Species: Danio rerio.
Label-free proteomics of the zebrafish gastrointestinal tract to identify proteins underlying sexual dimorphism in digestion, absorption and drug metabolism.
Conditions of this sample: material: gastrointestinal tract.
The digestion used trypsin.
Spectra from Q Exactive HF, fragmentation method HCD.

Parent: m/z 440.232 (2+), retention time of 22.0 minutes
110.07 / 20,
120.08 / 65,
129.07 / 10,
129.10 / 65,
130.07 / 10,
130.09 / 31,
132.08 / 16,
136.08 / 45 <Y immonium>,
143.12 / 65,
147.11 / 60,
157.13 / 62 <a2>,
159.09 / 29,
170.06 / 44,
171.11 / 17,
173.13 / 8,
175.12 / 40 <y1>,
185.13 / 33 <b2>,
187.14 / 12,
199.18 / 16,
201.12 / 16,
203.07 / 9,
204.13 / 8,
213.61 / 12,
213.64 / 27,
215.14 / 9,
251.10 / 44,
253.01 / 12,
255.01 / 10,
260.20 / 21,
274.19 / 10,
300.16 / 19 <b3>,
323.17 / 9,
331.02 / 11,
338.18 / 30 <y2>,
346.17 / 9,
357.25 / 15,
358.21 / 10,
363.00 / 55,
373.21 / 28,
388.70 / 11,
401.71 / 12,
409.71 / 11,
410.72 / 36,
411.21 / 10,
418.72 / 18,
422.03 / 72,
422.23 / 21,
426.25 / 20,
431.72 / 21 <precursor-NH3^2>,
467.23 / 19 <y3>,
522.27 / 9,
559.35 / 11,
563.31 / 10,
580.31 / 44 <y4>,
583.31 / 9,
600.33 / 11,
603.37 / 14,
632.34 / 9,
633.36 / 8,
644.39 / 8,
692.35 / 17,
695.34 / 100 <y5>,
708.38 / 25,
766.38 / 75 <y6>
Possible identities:
* LADIEYR [0.99]
Molecular formula: C39H62N10O13
Monoisotopic mass: 878.4498 Da
Explained intensity: 30%
Backbone bonds with an ion: 6 of 6
Measured neutral mass: 878.449 Da
Residues whose order the peaks leave open: none